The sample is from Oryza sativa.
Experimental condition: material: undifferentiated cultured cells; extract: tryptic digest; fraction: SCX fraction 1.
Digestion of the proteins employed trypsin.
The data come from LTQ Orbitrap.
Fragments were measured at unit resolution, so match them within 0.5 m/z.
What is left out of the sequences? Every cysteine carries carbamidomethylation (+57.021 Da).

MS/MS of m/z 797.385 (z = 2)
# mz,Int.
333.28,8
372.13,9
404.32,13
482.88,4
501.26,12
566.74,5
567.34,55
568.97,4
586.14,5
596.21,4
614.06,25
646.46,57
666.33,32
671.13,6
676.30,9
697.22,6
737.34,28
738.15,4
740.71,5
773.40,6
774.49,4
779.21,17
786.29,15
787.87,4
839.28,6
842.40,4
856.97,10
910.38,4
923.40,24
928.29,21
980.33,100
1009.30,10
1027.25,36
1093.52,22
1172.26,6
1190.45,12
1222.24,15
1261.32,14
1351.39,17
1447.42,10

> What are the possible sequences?
IEEELGDAAVYAGEK
Estimated confidence: 0.99

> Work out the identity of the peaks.
333.28 -> y3; 372.13 -> b3; 404.32 -> y4; 501.26 -> b4; 567.34 -> y5; 586.14 -> a5; 596.21 -> b5-H2O; 614.06 -> b5; 666.33 -> y6; 671.13 -> b6; 676.30 -> y13^2; 737.34 -> y7; 738.15 -> y7+i; 740.71 -> y14^2; 786.29 -> b7; 839.28 -> b8-H2O; 910.38 -> b9-H2O; 923.40 -> y9; 928.29 -> b9; 980.33 -> y10; 1009.30 -> b10-H2O; 1027.25 -> b10; 1093.52 -> y11; 1190.45 -> b11; 1222.24 -> y12; 1261.32 -> b12; 1351.39 -> y13; 1447.42 -> b14

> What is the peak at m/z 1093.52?
The peak at m/z 1093.52 is the ion y11, which here means the last 11 residues (LGDAAVYAGEK), charge 1+.

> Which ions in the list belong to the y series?
y3, y4, y5, y6, y7, y9, y10, y11, y12, y13 and y14.